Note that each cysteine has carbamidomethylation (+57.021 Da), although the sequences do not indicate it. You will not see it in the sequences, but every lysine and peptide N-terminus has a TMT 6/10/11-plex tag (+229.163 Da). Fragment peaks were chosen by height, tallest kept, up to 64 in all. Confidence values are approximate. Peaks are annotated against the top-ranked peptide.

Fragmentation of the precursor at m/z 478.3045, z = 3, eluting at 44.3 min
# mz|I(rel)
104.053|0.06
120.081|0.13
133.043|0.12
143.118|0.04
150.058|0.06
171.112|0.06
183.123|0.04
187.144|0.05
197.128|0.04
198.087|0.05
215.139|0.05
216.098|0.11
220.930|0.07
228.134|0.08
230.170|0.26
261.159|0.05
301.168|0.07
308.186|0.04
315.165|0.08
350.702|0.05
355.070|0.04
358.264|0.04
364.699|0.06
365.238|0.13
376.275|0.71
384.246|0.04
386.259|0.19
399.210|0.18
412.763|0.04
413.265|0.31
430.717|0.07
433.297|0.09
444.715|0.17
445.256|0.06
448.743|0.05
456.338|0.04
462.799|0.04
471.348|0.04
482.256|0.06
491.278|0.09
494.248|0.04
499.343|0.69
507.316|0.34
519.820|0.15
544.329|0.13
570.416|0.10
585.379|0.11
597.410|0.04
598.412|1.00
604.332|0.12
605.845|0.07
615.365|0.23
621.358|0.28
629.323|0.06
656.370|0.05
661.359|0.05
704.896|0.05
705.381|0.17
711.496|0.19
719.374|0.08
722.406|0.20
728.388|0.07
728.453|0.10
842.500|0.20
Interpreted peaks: 376.275 (y1 +K) | 507.316 (y2 +M) | 621.358 (y3 +N) | 722.406 (y4 +T) | 386.259 (b2 +GV) | 499.343 (b3 +L) | 598.412 (b4 +V) | 711.496 (b5 +I) | 604.332 (y3-NH3) | 705.381 (y4-NH3) | 358.264 (a2) | 471.348 (a3) | 570.416 (a4) | 187.144 (IT-CO internal) | 197.128 (IT-H2O internal) | 198.087 (TN-H2O internal) | 215.139 (IT internal) | 216.098 (TN internal) | 104.053 (immonium M) | 230.170 (cleaved tag)
Top hit: GVLVITNMK
How sure: 0.99
Chemical formula: C59[13C]8H119N13[15N]2O16S
Mass error: +1.9 ppm
Bond coverage: 7 of 8
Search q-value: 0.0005

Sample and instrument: Sample species: Oceanidesulfovibrio marinus. Sample conditions: run type: fraction series; strain: CS1; material: cells. Peptides were generated by digestion with trypsin. Fragmentation was carried out by HCD, with Q Exactive Plus as the instrument.